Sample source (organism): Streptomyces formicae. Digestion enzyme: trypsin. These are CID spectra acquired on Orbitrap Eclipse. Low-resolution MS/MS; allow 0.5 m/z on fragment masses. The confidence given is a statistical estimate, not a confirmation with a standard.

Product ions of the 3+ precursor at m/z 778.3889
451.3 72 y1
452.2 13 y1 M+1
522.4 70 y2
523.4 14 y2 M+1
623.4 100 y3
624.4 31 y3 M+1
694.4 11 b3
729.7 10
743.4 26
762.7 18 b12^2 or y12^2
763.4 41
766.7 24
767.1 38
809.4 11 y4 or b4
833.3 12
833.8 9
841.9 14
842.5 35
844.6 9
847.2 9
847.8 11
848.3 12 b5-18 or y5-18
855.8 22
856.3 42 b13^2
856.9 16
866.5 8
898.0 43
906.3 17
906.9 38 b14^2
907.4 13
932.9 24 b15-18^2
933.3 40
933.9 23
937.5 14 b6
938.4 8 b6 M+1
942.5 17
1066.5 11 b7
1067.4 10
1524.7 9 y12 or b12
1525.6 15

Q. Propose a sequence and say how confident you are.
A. [TMTpro]-LFEDGAEGDDNGWTAK[TMTpro], 0.99

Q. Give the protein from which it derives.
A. Putative secreted protease (KY5_3060c, A0A291Q939), residues 605 to 620.

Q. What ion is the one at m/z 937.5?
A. Assignment for m/z 937.5: b6, i.e. the first 6 residues (LFEDGA), charge 1+.

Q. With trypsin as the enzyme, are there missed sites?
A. None present.